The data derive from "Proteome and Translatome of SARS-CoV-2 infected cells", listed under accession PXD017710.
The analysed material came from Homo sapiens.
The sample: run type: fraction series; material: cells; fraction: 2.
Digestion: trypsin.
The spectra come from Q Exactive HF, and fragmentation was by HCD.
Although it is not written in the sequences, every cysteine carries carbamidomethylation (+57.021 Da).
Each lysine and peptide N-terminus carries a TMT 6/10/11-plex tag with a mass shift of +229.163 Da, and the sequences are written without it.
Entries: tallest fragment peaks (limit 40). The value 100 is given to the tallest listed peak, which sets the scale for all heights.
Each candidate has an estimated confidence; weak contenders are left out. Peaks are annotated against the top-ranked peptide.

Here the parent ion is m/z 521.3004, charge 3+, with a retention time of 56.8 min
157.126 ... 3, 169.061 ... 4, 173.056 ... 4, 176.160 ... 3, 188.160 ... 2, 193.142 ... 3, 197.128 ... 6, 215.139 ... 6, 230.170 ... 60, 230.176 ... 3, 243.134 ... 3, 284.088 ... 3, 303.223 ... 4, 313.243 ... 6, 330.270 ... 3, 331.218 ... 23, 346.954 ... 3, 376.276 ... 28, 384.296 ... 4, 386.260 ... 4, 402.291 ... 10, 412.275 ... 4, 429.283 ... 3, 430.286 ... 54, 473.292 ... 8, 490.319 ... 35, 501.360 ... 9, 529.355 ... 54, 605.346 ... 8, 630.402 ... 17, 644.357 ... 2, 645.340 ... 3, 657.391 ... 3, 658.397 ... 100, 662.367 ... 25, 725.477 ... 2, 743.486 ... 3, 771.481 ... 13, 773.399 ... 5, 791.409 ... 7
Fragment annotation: 173.056 [int(GD)], 215.139 [int(Q[Deamidated]L-28)], 230.170 [cleaved tag], 243.134 [int(Q[Deamidated]L)], 303.223 [a1], 331.218 [b1], 376.276 [y1], 402.291 [a2], 412.275 [b2-18], 430.286 [b2], 473.292 [y2-17], 490.319 [y2], 501.360 [a3], 529.355 [b3], 605.346 [y3], 630.402 [a4], 644.357 [y4-18], 645.340 [y4-17], 658.397 [b4], 662.367 [y4], 743.486 [a5], 771.481 [b5], 773.399 [y5-18], 791.409 [y5]
Proposed sequence: TVVQ[Deamidated]LEGDNK [0.99]
Modified residues: deamidation on Q4; Elemental formula: C62[13C]8H118N14[15N]2O23; Theoretical neutral mass: 1560.8765 Da; Explained intensity: 90%; Bond coverage: 9 of 9